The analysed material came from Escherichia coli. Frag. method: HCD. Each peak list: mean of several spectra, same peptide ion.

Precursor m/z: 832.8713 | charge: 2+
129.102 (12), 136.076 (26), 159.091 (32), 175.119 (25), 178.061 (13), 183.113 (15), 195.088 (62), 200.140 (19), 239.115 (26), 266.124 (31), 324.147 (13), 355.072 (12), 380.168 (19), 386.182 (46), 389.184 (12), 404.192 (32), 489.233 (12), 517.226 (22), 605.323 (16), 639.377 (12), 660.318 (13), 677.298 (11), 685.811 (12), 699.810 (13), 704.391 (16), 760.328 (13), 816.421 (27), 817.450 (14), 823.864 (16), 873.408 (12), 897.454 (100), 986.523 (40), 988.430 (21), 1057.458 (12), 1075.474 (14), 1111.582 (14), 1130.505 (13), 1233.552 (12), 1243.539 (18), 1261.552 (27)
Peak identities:
| m/z | ion |
|---|---|
| 159.091 | immonium W |
| 195.088 | b(2) |
| 239.115 | internal HT |
| 266.124 | b(3) |
| 324.147 | internal WH |
| 380.168 | b(4) |
| 386.182 | y(3)-H2O |
| 404.192 | y(3) |
| 489.233 | a(5) |
| 517.226 | b(5) |
| 677.298 | y(5) |
| 699.810 | b(12)(2+) |
| 760.328 | b(7) |
| 823.864 | precursor-H2O(2+) |
| 873.408 | b(8) |
| 988.430 | b(9) |
| 1057.458 | b(10)-H2O |
| 1075.474 | b(10) |
| 1130.505 | y(9)-H2O |
| 1233.552 | a(11) |
| 1243.539 | b(11)-H2O |
| 1261.552 | b(11) |
Leading candidate: GHANHGWLDSWHTF (confident)
Chemical formula: C77H97N23O20
Theoretical neutral mass: 1663.7280 Da
Share of listed intensity explained: 55%
Cleavages seen: 10 of 13
Taxon: Escherichia coli
Order taken from the database: G1-H2, G6-W7, T13-F14